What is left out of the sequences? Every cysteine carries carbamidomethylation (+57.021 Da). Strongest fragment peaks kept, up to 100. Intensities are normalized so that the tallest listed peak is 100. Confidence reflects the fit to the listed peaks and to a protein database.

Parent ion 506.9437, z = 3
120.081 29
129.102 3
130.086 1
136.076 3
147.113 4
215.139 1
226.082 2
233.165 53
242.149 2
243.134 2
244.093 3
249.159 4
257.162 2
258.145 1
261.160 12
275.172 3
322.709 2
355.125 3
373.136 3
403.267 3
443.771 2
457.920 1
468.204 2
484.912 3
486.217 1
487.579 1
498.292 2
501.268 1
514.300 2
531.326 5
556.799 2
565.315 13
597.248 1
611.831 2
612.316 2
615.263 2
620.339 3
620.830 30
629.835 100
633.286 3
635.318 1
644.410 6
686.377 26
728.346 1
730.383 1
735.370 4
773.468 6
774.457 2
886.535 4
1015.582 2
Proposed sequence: FIENELEIQKQK
Reliability: 0.99
Formula: C68H111N17O22
Backbone bonds with an ion: 10 of 11
Residues whose order the peaks leave open: L6-E7
What each peak is: 147.113 = y1, 275.172 = y2, 403.267 = y3, 531.326 = y4, 644.410 = y5, 322.709 = y5++, 886.535 = y7, 443.771 = y7++, 1015.582 = y8, 565.315 = y9++, 629.835 = y10++, 686.377 = y11++, 457.920 = y11+++, 261.160 = b2, 633.286 = b5, 129.102 = y1-H2O, 130.086 = y1-NH3, 257.162 = y2-H2O, 258.145 = y2-NH3, 514.300 = y4-NH3, 556.799 = y9-NH3++, 620.830 = y10-H2O++, 233.165 = a2, 501.268 = parent-NH3+++, 215.139 = int. IE-CO, 226.082 = int. EN-H2O, 242.149 = int. IQ, 243.134 = int. IE, 244.093 = int. EN, 355.125 = int. ENE-H2O, 373.136 = int. ENE, 486.217 = int. IENE, 120.081 = imm(F)

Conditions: Sample details: run type: standard. Acquired with HCD fragmentation. Sample: chemically synthesised peptides.